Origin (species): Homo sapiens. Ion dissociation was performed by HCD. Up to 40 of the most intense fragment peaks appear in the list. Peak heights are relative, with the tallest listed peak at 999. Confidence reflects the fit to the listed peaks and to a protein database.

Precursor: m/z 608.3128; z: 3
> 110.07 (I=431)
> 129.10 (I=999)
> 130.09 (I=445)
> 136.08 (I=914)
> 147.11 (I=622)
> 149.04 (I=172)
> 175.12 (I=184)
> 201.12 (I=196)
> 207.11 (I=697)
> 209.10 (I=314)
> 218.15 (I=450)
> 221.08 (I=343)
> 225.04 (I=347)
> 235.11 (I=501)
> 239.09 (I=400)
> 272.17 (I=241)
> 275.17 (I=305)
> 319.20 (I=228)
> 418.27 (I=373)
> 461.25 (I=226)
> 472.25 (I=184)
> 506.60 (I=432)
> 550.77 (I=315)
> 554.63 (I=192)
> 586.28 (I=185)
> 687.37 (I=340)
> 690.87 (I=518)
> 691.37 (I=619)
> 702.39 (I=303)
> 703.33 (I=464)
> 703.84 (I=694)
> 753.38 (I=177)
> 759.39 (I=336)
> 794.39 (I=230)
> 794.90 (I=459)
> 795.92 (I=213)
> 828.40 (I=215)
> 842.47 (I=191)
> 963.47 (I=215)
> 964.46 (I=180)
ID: YAAHFRPGQYVDVTAK (0.90)
Modified residues: none
Elemental formula: C84H123N23O23
Calculated monoisotopic mass: 1821.9162 Da
Mass error: +0.2 ppm
Matched intensity: 61%
Backbone bonds with an ion: 7 of 15
Source protein: Large ribosomal subunit protein uL3m (MRPL3, P09001)
Stretches of unproven order: Y1-A2, F5-D12
Fragment annotation: immonium H 110.07 | y1-H2O 129.10 | y1-NH3 130.09 | immonium Y 136.08 | y1 147.11 | y2-NH3 201.12 | a2 207.11 | int AH 209.10 | y2 218.15 | b2 235.11 | y3 319.20 | y4 418.27 | y13(3+) 506.60 | y12(2+) 690.87 | y12(2+)+i 691.37 | b12(2+) 703.33 | y13(2+) 759.39 | b14-H2O(2+) 794.39 | y9-NH3 963.47